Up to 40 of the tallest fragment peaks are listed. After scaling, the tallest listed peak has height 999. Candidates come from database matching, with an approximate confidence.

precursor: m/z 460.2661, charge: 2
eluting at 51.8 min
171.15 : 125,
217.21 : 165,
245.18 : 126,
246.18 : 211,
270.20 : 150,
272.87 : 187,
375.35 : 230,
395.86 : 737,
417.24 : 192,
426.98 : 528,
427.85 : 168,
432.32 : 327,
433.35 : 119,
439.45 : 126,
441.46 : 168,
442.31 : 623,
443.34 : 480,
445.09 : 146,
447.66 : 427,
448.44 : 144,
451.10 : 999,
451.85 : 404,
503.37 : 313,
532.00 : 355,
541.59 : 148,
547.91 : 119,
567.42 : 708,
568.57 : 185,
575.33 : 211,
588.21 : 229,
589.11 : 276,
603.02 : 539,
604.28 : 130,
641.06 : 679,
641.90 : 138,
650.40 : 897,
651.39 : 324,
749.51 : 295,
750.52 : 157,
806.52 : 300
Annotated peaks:
375.35: y3 +IDK
432.32: y4 +G
503.37: y5 +A
650.40: y6 +F
749.51: y7 +V
806.52: y8 +G
171.15: b2 +LG
270.20: b3 +V
417.24: b4 +F
245.18: y2-NH3
451.10: p-H2O(2+)
433.35: y4 isotope
651.39: y6 isotope
750.52: y7 isotope
Call: LGVFAGIDK
ID confidence: almost certain
Mods: none; Share of listed intensity explained: 36%; Bonds covered: 6 of 8; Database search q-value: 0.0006; From protein: 3-hydroxyacyl-[acyl-carrier-protein] dehydratase FabZ (fabZ, Q18CL9); Residues: 82-90; Organism: Clostridioides difficile; Precursor neutral mass: 918.518 Da

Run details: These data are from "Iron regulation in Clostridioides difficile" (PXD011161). Sampled organism(s): Clostridioides difficile 050-P50-2011. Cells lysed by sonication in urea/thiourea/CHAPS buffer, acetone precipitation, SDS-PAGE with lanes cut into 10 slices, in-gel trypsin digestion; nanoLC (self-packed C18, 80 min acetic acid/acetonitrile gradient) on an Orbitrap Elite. Recorded for this sample: material: cells (cytoplasmic proteome); genotype: wild type; treatment: low iron; dose: 0.2 µM iron; time: exponential growth phase; medium: Clostridium difficile minimal medium (CDMM). Proteins were proteolysed with trypsin. Acquisition: CID on LTQ Orbitrap Elite. Fragment tolerance: 0.5 m/z.